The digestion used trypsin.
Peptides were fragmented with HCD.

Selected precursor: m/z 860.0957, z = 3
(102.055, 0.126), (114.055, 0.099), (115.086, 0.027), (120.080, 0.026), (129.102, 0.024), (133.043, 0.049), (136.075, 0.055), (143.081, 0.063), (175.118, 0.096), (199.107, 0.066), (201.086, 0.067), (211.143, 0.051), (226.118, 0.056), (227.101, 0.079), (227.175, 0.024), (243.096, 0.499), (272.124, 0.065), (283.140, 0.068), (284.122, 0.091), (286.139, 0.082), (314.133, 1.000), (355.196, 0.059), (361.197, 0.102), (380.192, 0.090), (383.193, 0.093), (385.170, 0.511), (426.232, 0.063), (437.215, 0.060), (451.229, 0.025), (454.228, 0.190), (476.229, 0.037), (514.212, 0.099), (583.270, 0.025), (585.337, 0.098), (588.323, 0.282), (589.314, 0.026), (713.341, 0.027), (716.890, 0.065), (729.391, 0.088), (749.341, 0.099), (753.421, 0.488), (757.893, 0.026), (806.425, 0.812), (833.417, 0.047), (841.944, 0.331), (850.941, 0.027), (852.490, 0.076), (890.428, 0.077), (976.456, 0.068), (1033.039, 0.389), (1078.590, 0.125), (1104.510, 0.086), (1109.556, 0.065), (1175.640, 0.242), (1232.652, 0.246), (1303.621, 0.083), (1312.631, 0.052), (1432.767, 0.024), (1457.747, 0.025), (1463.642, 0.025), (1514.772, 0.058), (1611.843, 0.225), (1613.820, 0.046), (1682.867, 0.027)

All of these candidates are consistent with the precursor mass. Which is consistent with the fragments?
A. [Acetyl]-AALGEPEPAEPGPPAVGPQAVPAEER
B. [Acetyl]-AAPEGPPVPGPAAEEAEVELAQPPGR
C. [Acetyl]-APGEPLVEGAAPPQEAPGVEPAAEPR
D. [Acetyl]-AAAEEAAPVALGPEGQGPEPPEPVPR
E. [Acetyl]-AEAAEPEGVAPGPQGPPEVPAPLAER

Best fit: E

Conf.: confident
Assigned peaks:
mz,ion
314.133,b3
806.425,y16^2
385.170,b4
243.096,b2
753.421,y7
1033.039,y21^2
841.944,y17^2
588.323,y11^2
1232.652,y12
1175.640,y11
1611.843,y16
454.228,int PEGVA
102.055,immonium E
1078.590,y10
514.212,b5
114.055,b1
585.337,y5
175.118,y1
383.193,int PEGV
284.122,int PEG
380.192,int PGPQ
729.391,y14^2
286.139,a3
227.101,int EP
852.490,y8
283.140,int GPQ
201.086,int EA
199.107,int EP-CO
272.124,int EAA
143.081,int AA
437.215,int PGPQG
226.118,int PQ
211.143,int PL
1682.867,y17
115.086,int AA-CO
757.893,y15^2